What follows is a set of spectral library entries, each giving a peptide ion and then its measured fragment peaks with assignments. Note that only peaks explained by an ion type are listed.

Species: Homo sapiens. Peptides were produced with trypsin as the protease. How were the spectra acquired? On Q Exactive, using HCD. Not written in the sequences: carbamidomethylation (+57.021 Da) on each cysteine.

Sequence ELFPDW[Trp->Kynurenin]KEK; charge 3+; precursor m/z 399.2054
102.055  3 (a1);
120.081  100 (Imm-F);
129.102  15 (y1-H2O);
130.086  5 (y1-NH3);
147.113  6 (y1);
185.092  6 (int. PD-CO);
213.087  12 (int. PD);
215.139  11 (a2);
217.134  3 (int. FP-CO);
225.123  3 (b2-H2O);
243.135  2 (b2);
245.127  2 (int. FP);
258.145  4 (y2-H2O);
276.155  3 (y2);
289.153  3 (y4-NH3²⁺);
306.108  1 (int. DW[Trp->Kynurenin]);
360.156  2 (int. FPD);
394.700  9 (y6-H2O²⁺);
403.161  3 (int. PDW[Trp->Kynurenin]);
403.705  42 (y6²⁺);
404.251  6 (y3);
448.219  2 (int. W[Trp->Kynurenin]KE);
477.240  4 (y7²⁺);
531.258  2 (int. PDW[Trp->Kynurenin]K);
563.248  3 (int. DW[Trp->Kynurenin]KE);
577.299  4 (y4-NH3);
594.323  8 (y4);
660.298  4 (int. PDW[Trp->Kynurenin]KE);
691.340  4 (y5-H2O);
709.350  21 (y5);
806.403  13 (y6)
Certainty: 90%